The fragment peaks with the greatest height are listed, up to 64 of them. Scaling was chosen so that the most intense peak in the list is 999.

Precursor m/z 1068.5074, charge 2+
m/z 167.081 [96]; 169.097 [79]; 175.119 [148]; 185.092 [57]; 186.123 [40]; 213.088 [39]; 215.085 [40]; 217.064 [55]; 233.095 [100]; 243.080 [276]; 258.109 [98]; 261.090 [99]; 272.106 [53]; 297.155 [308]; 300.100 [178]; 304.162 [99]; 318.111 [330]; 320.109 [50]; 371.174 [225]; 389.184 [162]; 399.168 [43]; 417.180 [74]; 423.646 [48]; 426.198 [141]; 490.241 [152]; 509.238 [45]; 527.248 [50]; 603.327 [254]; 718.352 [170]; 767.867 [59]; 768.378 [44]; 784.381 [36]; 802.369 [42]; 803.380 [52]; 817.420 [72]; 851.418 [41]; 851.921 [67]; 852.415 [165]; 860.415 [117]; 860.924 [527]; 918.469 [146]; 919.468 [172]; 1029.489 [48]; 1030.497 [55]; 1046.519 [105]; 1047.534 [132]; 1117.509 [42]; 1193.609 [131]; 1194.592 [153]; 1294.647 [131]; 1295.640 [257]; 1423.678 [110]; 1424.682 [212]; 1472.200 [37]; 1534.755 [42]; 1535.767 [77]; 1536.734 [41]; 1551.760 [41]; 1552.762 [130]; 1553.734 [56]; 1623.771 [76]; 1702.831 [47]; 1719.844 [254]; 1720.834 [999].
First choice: EMGVPAQETFQTVDLWER, probability 99%
Intensity explained: 52%; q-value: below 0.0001; Observed mass: 2135.000 Da; Order not fixed by the main ion series: E1-M2, P5-A6
Peak identities:
b3: 318.11
internal-PAQ: 297.16
b2-H2O: 243.08
y4: 603.33
y14: 1719.84
b3-H2O: 300.10
y5: 718.35
a4: 389.18
y3: 490.24
y1: 175.12
y7: 918.47
internal-PAQE: 426.20
y9: 1193.61
y10: 1294.65
y14++: 860.42
y11: 1423.68
y8: 1046.52
a2: 233.10
b2: 261.09
y2: 304.16
internal-QE: 258.11
internal-PA: 169.10
b4: 417.18
y6: 817.42
y14-NH3++: 851.92
y12-NH3++: 767.87
y8-NH3 iso1: 1030.50
y13-NH3++: 803.38
internal-PAQET: 527.25
y8-NH3: 1029.49
y14-NH3: 1702.83
b4-H2O: 399.17
y14-H2O++: 851.42
y12: 1551.76

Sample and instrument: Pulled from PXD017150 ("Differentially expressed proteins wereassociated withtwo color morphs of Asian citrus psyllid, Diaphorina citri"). Sample organism: Diaphorina citri. Digestion protease: trypsin. The measurements were made on Q Exactive.